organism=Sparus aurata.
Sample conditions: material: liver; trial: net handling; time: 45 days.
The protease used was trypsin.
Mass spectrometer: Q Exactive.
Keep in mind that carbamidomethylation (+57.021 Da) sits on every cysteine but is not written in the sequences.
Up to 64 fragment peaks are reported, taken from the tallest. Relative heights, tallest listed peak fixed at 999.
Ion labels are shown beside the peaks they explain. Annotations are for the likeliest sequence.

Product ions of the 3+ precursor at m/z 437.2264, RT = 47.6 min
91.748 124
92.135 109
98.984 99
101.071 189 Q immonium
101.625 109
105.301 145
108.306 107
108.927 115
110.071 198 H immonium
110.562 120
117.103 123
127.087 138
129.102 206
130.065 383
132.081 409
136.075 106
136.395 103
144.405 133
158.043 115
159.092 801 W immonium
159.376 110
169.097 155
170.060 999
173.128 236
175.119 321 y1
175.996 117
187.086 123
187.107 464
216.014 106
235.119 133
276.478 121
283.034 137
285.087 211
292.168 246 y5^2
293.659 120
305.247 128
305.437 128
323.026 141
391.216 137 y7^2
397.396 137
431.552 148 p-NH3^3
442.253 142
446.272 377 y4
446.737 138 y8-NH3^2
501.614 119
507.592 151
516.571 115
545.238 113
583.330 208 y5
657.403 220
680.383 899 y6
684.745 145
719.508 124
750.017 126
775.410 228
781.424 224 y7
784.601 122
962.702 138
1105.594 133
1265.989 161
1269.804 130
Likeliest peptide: WDVQTPHGTIR
Est. probability: 0.99
Alternative assignments: none
Modified residues: none
Formula: C58H88N18O17
Precursor mass error: -0.1 ppm
Share of listed intensity explained: 32%
Cleavages seen: 5 of 10
Source protein: Dimethylglycine dehydrogenase, mitochondrial (DMGDH, A0A671VKX2)
Position in protein: 235-245
Precursor neutral mass: 1308.657 Da
Stretches of unproven order: W1-Q4, G8-I10